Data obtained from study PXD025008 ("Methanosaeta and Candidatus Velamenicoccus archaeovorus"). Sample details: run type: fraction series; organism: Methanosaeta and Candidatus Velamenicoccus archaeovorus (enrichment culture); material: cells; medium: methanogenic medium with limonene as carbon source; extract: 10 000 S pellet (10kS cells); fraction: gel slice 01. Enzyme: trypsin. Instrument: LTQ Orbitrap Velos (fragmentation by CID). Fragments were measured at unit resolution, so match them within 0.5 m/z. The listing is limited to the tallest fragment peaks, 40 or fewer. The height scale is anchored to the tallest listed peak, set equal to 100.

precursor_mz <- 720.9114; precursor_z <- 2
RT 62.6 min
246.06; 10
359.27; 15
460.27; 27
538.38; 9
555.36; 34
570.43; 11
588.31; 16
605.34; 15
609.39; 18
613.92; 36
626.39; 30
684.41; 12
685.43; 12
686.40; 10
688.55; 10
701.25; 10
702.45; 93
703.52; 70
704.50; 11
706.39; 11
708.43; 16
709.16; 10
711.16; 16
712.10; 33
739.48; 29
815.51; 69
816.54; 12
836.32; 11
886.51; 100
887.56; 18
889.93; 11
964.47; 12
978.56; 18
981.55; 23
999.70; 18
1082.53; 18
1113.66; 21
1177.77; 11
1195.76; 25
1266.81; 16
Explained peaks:
246.06 → y2
359.27 → y3
460.27 → y4
588.31 → y5
702.45 → y6
815.51 → y7
886.51 → y8
999.70 → y9
1113.66 → y10
613.92 → y11++
555.36 → b5
626.39 → b6
739.48 → b7
981.55 → b9
1082.53 → b10
1195.76 → b11
1266.81 → b12
570.43 → y5-H2O
684.41 → y6-H2O
538.38 → b5-NH3
609.39 → b6-NH3
964.47 → b9-NH3
1177.77 → b11-H2O
712.10 → parent-H2O++
816.54 → y7 isotope
887.56 → y8 isotope
Suggested sequence: DVINLALNQTLAR
P(correct): 99%
Calculated mass: 1439.8096 Da | Precursor error: -1.0 ppm | Matched intensity: 76% | Bonds covered: 11 of 12 | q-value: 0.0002 | Measured neutral mass: 1439.808 Da | Stretches of unproven order: D1-V2